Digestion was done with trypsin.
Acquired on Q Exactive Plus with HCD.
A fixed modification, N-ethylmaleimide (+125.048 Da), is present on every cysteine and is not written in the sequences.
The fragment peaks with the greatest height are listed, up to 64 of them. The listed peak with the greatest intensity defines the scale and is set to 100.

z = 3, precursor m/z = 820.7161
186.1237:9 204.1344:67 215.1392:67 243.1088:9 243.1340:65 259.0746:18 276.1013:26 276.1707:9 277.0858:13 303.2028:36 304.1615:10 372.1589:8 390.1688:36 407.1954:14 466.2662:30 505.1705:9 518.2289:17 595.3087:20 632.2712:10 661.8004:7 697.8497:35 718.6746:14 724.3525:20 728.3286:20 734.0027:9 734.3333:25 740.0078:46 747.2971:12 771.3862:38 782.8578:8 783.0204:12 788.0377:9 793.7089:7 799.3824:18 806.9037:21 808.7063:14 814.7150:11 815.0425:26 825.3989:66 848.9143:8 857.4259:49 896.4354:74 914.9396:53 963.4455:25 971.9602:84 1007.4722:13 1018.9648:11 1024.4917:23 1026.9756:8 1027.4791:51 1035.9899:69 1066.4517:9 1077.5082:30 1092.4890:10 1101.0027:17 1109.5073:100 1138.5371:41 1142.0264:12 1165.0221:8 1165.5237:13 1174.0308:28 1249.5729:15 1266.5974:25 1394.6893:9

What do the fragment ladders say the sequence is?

The precursor is at m/z 820.7161, its charge is 3+, and its neutral mass is 2459.126 Da.

y ladder, starting at 19.018 for water plus a proton, read from the C-terminus:
y2 204.1344: +185.1166 = maybe G + K; order not shown
y3 303.2028: +99.0684 = V
y4 466.2662: +163.0634 = Y
y5 595.3087: +129.0425 = E
y6 724.3525: +129.0438 = E
y7 825.3989: +101.0464 = T
y8 896.4354: +71.0365 = A
y9 1024.4917: +128.0563 = Q
y10 1138.5371: +114.0454 = N
y11 1266.5974: +128.0603 = Q
y12 1394.6893: +128.0919 = K
MH+ minus the last y ion: 1065.44 = a gap that this step does not resolve

b ions: N-terminus first, starting mass one proton (1.007):
b2 243.1340: +242.1267 = maybe E + L/I, or K + N; order not shown
b3 390.1688: +147.0348 = M(+15.99)
b4 518.2289: +128.0601 = Q
b5 632.2712: +114.0423 = N
b6 747.2971: +115.0259 = D
b ion 1066.4517: +319.1546 = maybe R + Y; order not shown

Result: [242.1267]M(ox)QND[319.1546]KQNQATEEYV[185.1166], incomplete where a mass is shown.

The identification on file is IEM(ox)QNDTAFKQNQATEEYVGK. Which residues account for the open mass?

242.1267 Da is IE, whose residues add up to 242.127.
319.1546 Da is TAF, whose residues add up to 319.153.
185.1166 Da is GK, whose residues add up to 185.116.
Its calculated mass is 2459.127 Da, and the precursor gives 2459.126.

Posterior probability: 0.99
Fragment assignments:
* 186.1237 = y2-H2O
* 204.1344 = y2
* 215.1392 = a2
* 243.1088 = int. QN
* 243.1340 = b2
* 259.0746 = int. EM(ox)-H2O
* 276.1013 = int. M(ox)Q
* 276.1707 = int. FK
* 277.0858 = int. EM(ox)
* 303.2028 = y3
* 372.1589 = b3-H2O
* 390.1688 = b3
* 466.2662 = y4
* 505.1705 = int. M(ox)QND
* 518.2289 = b4
* 595.3087 = y5
* 632.2712 = b5
* 661.8004 = b11^2
* 697.8497 = y12^2
* 724.3525 = y6
* 740.0078 = y19^3
* 747.2971 = b6
* 771.3862 = y13^2
* 782.8578 = b13^2
* 783.0204 = y20^3
* 799.3824 = parent-CH4SO^3
* 806.9037 = y14^2
* 814.7150 = parent-H2O^3
* 815.0425 = parent-NH3^3
* 825.3989 = y7
* 848.9143 = y15-NH3^2
* 857.4259 = y15^2
* 896.4354 = y8
* 914.9396 = y16^2
* 963.4455 = y17-NH3^2
* 971.9602 = y17^2
* 1007.4722 = y9-NH3
* 1024.4917 = y9
* 1026.9756 = y18-H2O^2
* 1027.4791 = y18-NH3^2
* 1035.9899 = y18^2
* 1066.4517 = b9
* 1077.5082 = y19-CH4SO^2
* 1101.0027 = y19-NH3^2
* 1109.5073 = y19^2
* 1138.5371 = y10
* 1142.0264 = y20-CH4SO^2
* 1165.0221 = y20-H2O^2
* 1165.5237 = y20-NH3^2
* 1174.0308 = y20^2
* 1249.5729 = y11-NH3
* 1266.5974 = y11
* 1394.6893 = y12